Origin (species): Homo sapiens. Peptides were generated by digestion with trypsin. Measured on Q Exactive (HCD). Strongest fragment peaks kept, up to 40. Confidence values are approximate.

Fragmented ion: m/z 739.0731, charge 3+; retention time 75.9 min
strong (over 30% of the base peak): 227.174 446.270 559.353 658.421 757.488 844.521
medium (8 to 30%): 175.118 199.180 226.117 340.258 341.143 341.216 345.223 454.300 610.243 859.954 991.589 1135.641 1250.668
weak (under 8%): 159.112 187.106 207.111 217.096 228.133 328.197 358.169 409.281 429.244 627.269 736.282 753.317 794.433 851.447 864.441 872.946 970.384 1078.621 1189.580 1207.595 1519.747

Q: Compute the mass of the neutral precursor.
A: 2214.197 Da, which is the difference m/z − 1.00728 multiplied by 3.

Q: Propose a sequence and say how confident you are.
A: ILLNPQDK[+43.0058]DGSFSVVITGLR
Confidence in the match: highly likely
Competing matches: none

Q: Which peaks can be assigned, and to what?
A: int SV-CO (159.112), y1 (175.118), int SV (187.106), a2 (199.180), int PQ (226.117), b2 (227.174), int LN (228.133), y3-NH3 (328.197), b3 (340.258), int PQD (341.143), int LLN (341.216), y3 (345.223), y4-NH3 (429.244), y4 (446.270), b4 (454.300), y5 (559.353), int PQDK[+43.0058]D (627.269), y6 (658.421), y7 (757.488), b7 (794.433), y8 (844.521), y16-NH3++ (872.946), y9 (991.589), y10 (1078.621), y11 (1135.641), b11-NH3 (1207.595), y12 (1250.668)

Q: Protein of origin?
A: Polymeric immunoglobulin receptor (PIGR, P01833), residues 297 to 316.

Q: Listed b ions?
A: b2, b3, b4 and b7.